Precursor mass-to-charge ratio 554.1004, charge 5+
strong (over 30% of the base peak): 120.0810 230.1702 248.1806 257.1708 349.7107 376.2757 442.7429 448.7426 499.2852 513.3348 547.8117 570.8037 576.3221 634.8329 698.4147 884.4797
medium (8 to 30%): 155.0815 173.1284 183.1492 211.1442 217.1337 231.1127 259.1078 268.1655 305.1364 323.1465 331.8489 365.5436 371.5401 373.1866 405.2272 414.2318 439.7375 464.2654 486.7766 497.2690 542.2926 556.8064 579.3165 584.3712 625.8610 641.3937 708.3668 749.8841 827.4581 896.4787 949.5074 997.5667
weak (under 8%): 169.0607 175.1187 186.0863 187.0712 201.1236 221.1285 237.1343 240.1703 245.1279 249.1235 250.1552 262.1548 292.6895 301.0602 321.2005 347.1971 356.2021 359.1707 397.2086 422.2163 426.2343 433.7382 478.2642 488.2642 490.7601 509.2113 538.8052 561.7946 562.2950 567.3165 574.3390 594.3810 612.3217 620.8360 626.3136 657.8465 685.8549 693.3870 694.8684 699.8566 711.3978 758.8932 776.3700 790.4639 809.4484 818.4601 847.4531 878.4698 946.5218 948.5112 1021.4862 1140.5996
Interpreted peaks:
120.0810 → immonium F
155.0815 → int(GP)
169.0607 → int(GE-H2O)
173.1284 → int(VT-CO)
183.1492 → int(PL-CO)
186.0863 → int(GGA)
187.0712 → int(GE)
201.1236 → int(VT)
211.1442 → int(PL)
217.1337 → int(PF-CO)
221.1285 → int(FT-CO)
230.1702 → whole tag
231.1127 → int(FT-H2O)
237.1343 → int(HV)
245.1279 → int(PF)
249.1235 → int(FT)
257.1708 → y2 2+
268.1655 → int(GPL)
292.6895 → y3 2+
321.2005 → y4 2+
323.1465 → int(GGAH)
349.7107 → y5 2+
365.5436 → y9 3+
373.1866 → int(PFQ)
376.2757 → y1
397.2086 → int(PLGE)
405.2272 → b6 2+
414.2318 → y6 2+
433.7382 → y7-H2O 2+
439.7375 → b7-H2O 2+
442.7429 → y7 2+
448.7426 → b7 2+
488.2642 → b8-H2O 2+
497.2690 → b8 2+
499.2852 → y8 2+
513.3348 → y2
538.8052 → y9-H2O 2+
547.8117 → y9 2+
561.7946 → b9-H2O 2+
562.2950 → b9-NH3 2+
567.3165 → y10-H2O 2+
570.8037 → b9 2+
576.3221 → y10 2+
584.3712 → y3
625.8610 → y11 2+
626.3136 → b10-NH3 2+
634.8329 → b10 2+
641.3937 → y4
698.4147 → y5
699.8566 → b11-NH3 2+
708.3668 → b11 2+
749.8841 → b12-H2O 2+
758.8932 → b12 2+
809.4484 → b6
827.4581 → y6
878.4698 → b7-H2O
884.4797 → y7
896.4787 → b7
997.5667 → y8
1140.5996 → b9
Peptide matches:
- (tmt)-GQHVTGSPFQFTVGPLGEGGAHK(tmt) | high, 99%
Calculated monoisotopic mass: 2765.4655 Da | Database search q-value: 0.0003 | Protein match: Filamin-B (FLNB, O75369) | Measured neutral mass: 2765.466 Da | Residues the ladder does not order: G1-G6

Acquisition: Origin (species): Homo sapiens. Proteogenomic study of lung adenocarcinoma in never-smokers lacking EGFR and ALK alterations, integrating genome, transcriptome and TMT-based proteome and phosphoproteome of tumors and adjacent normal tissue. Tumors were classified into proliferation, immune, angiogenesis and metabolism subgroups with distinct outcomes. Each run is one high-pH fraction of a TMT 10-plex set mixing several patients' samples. Experimental condition: material: lung tissue; clinical group: never-smoker lung adenocarcinoma without EGFR or ALK alteration; extract: tryptic peptides, high-pH reversed-phase fraction, global proteome; fraction: 10. Proteolysis was carried out with trypsin. Run on Q Exactive, fragmented with HCD.